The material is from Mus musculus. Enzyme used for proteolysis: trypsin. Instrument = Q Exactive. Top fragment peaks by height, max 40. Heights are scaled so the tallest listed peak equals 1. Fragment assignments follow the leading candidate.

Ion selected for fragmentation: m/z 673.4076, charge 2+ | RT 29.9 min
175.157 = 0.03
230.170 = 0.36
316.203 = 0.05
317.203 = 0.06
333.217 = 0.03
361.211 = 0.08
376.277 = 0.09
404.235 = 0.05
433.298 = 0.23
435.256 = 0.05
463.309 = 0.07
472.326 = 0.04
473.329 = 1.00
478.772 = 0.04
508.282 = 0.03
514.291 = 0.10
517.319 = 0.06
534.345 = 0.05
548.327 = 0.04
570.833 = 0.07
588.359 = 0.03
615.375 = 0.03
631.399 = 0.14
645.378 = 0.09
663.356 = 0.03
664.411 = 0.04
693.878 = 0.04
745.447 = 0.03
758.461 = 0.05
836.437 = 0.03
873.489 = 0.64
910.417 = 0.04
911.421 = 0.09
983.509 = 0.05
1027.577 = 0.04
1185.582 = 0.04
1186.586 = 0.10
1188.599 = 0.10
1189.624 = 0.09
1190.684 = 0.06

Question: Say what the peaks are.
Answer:
376.28,y1
473.33,y2
588.36,y3
317.20,b1
404.24,b2
517.32,b3
645.38,b4
758.46,b5
873.49,b6
230.17,tag ion

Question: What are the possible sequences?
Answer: (+229.16)-SSLQLDPK(+229.16), 0.99

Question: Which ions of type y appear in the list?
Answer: y1, y2 and y3.

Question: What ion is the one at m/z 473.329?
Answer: Identity of m/z 473.329: y2 - the last 2 residues (PK), charge 1+.

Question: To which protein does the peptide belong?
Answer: Arf-GAP with SH3 domain, ANK repeat and PH domain-containing protein 1 (Asap1, Q9QWY8), residues 295 to 302.